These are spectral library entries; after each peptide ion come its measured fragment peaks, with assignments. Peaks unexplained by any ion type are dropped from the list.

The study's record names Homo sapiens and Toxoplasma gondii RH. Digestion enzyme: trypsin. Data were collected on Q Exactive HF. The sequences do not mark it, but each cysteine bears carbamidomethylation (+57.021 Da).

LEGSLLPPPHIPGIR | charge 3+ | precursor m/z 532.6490
175.119	2	y1
215.139	6	a2
240.135	3	internal GSL-H2O
243.134	2	b2
258.145	1	internal GSL
346.713	3	y6++
369.178	2	b4-H2O
387.188	1	b4
395.240	8	y7++
425.249	1	y4-NH3
429.226	2	internal PPPH
442.278	12	y4
443.767	19	y8++
492.294	17	y9++
555.362	6	y5
692.417	4	y6
789.475	40	y7
886.528	37	y8
983.579	100	y9
ID confidence: confident, 99%

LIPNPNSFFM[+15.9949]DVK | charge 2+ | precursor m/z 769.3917
184.108	3	internal PN-CO
199.181	3	a2
212.103	10	internal PN
246.181	3	y2
361.208	1	y3
444.245	1	y4-CH4SO
446.203	1	internal PNSF
508.246	4	y4
518.756	2	y9-CH4SO++
542.249	3	y9-NH3++
550.758	12	y9++
557.208	1	internal FFM[+15.9949]D
655.310	13	y5
738.383	5	y6-CH4SO
802.378	9	y6
825.418	10	y7-CH4SO
871.396	2	y7-H2O
889.413	20	y7
939.456	8	y8-CH4SO
1003.455	20	y8
1036.511	79	y9-CH4SO
1100.509	100	y9
1150.546	5	y10-CH4SO
1247.605	13	y11-CH4SO
1311.600	15	y11
ID confidence: confident, 99%

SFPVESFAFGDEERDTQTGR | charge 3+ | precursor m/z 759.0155
120.081	2	imm. F
169.134	4	internal PV-CO
175.119	2	y1
197.129	3	internal PV
207.113	3	a2
481.735	3	y8++
542.264	2	b5-H2O
546.257	8	y9++
562.298	7	y5
632.292	5	y11++
647.313	3	b6
705.815	8	y12++
741.338	20	y13++
814.868	20	y14++
833.419	5	y7
858.387	54	y15++
913.898	21	y16-H2O++
922.906	100	y16++
963.451	3	y17-H2O++
972.442	42	y17++
1020.965	65	y18++
ID confidence: confident, 99%

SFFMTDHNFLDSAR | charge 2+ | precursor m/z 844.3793
110.072	5	imm. H
120.081	12	imm. F
175.120	14	y1
207.113	11	a2
235.107	13	b2
333.192	11	y3
382.178	15	b3
448.219	7	y4
480.236	8	y8++
495.209	5	b4-H2O
561.295	11	y5
708.362	27	y6
804.398	38	y7-H2O
822.405	65	y7
835.372	14	precursor-H2O++
959.469	100	y8
1074.501	57	y9
1175.552	96	y10
1306.577	36	y11
ID confidence: confident, 99%

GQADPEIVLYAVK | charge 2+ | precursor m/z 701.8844
169.061	6	b2-NH3
186.088	13	b2
199.108	2	internal PE-CO
227.103	5	internal PE
240.098	2	b3-NH3
246.182	2	y2
257.125	4	b3
317.218	4	y3
340.187	12	internal PEI
342.130	2	internal DPE
348.192	3	internal LYA
355.125	6	b4-NH3
372.151	2	b4
376.223	2	internal VLY
413.168	1	internal ADPE
439.256	13	internal PEIV
447.261	6	internal VLYA
455.213	3	internal DPEI
480.284	15	y4
516.311	8	y9++
552.338	11	internal PEIVL
593.366	16	y5
692.434	20	y6
715.403	10	internal PEIVLY
805.523	21	y7
1031.616	100	y9
1146.641	14	y10
1217.682	19	y11
ID confidence: confident, 99%